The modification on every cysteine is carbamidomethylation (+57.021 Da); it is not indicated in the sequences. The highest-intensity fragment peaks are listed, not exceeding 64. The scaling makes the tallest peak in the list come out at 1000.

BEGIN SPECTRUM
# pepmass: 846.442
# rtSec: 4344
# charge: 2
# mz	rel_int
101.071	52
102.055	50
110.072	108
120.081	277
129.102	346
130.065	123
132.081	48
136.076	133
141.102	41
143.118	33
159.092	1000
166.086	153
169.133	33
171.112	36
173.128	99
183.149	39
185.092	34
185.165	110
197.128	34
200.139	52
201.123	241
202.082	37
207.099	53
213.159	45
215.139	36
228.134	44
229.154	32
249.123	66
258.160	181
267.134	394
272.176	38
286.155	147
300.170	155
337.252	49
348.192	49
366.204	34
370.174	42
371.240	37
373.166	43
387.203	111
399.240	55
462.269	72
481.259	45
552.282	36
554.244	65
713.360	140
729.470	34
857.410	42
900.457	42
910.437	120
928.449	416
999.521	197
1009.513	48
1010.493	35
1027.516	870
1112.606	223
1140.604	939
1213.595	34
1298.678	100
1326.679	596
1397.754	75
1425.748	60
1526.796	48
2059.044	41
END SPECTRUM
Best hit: NLVRDDGSAVIWVTF (prob. 99%)
Mods: none
Formula: C77H118N20O23
Theoretical neutral mass: 1690.8679 Da
Share of listed intensity explained: 81%
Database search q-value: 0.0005
Protein match: Coactosin-like protein (Cotl1, Q9CQI6)
Protein's organism: Mus musculus
Measured neutral mass: 1690.869 Da
Order not shown by the fragments: N1-L2, V3-D6, G7-S8
Identified fragments: 120.081 immonium F, 143.118 AV-28 internal, 159.092 immonium W, 166.086 y1, 171.112 AV internal, 173.128 VT-28 internal, 185.165 LV-28 internal, 200.139 a2, 201.123 VT internal, 213.159 LV internal, 228.134 b2, 249.123 y2-18, 258.160 WV-28 internal, 267.134 y2, 272.176 IW-28 internal, 286.155 WV internal, 300.170 IW internal, 348.192 y3-18, 366.204 y3, 387.203 WVT internal, 399.240 VIW internal, 552.282 y4, 713.360 b6, 857.410 b8, 900.457 a9, 910.437 b9-18, 928.449 b9, 999.521 a10, 1009.513 b10-18, 1010.493 b10-17, 1027.516 b10, 1112.606 a11, 1140.604 b11, 1298.678 a12, 1326.679 b12, 1397.754 a13, 1425.748 b13, 1526.796 b14

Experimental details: Species: Mus musculus. No protease was added before measurement. For these measurements the instrument was Q Exactive.